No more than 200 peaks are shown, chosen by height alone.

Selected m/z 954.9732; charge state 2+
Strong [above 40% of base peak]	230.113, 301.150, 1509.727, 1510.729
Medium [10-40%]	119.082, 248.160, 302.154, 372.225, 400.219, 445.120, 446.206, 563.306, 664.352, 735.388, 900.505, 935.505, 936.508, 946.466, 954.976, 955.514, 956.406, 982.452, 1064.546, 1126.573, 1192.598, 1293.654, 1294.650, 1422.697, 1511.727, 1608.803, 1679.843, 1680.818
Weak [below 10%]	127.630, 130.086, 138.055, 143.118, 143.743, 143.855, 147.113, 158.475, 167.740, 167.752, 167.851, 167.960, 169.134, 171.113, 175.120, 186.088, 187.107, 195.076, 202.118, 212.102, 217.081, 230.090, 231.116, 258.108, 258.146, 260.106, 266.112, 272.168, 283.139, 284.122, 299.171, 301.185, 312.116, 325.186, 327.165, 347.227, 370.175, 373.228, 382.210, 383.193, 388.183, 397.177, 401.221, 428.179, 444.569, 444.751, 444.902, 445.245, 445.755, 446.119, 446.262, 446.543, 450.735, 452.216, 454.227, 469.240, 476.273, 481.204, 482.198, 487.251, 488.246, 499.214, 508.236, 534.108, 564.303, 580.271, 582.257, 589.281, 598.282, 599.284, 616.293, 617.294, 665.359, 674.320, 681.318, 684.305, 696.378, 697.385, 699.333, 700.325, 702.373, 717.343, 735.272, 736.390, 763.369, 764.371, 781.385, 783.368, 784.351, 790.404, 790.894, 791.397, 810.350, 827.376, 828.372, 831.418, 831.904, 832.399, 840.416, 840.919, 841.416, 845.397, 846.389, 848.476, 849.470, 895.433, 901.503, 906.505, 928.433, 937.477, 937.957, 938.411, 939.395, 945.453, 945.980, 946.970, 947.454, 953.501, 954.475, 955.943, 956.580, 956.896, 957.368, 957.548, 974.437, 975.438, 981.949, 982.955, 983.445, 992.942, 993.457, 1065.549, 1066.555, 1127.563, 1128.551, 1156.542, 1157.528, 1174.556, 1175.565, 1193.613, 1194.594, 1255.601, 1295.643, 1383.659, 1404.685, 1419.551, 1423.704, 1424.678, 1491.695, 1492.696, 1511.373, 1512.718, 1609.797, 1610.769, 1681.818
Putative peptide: TQAVSETQESLATSEVTK
Estimated probability: 0.99
Modified residues: none
Matched intensity: 65%
Backbone bonds with an ion: 16 of 17
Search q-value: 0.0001
Order not fixed by the main ion series: T1-Q2
Peak annotations: y1-NH3 130.086, internal-AV-CO 143.118, y1 147.113, internal-AV 171.113, internal-VS 187.107, a2 202.118, b2-H2O 212.102, internal-SE 217.081, b2 230.113, b2 13C 231.116, y2 248.160, internal-QE 258.108, internal-AVS 258.146, b3-H2O 283.139, b3-NH3 284.122, internal-QAV 299.171, b3 301.150, b3 13C 302.154, y3 347.227, a4 372.225, a4 13C 373.228, b4-H2O 382.210, b4-NH3 383.193, b4 400.219, b4 13C 401.221, b5-H2O 469.240, y4 476.273, b5 487.251, y5 563.306, b6-H2O 598.282, b6-H2O 13C 599.284, b6 616.293, b6 13C 617.294, y6 664.352, y6 13C 665.359, b7-H2O 699.333, b7 717.343, y7 735.388, y7 13C 736.390, y16-H2O^2 831.418, y16-NH3^2 831.904, y16-NH3^2 13C 832.399, y16^2 840.416, y16^2 13C 840.919, y16^2 13C2 841.416, b8 845.397, y8 848.476, y17-H2O^2 895.433, y9 935.505, y9 13C 936.508, parent-H2O^2 945.980, parent-NH3^2 946.466, parent-NH3^2 13C 946.970, parent^2 954.976, b9 974.437, b9 13C 975.438, y10 1064.546, y10 13C 1065.549, y10 13C2 1066.555, b11-H2O 1156.542, b11-NH3 1157.528, b11 1174.556, y11-NH3 1175.565, y11 1192.598, y12 1293.654, y12 13C 1294.650, y12 13C2 1295.643, y13-H2O 1404.685, y13 1422.697, y13 13C 1423.704, y14 1509.727, y14 13C 1510.729, y14 13C2 1511.727, y14 13C3 1512.718, y15 1608.803, y15 13C 1609.797, y16 1679.843

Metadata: Species of origin: Rattus norvegicus. Recorded for this sample: strain: Sprague-Dawley; material: primary hippocampal neurons; extract: streptavidin pull-down of biotinylated proteins. Enzyme: trypsin. How were the ions fragmented? By HCD.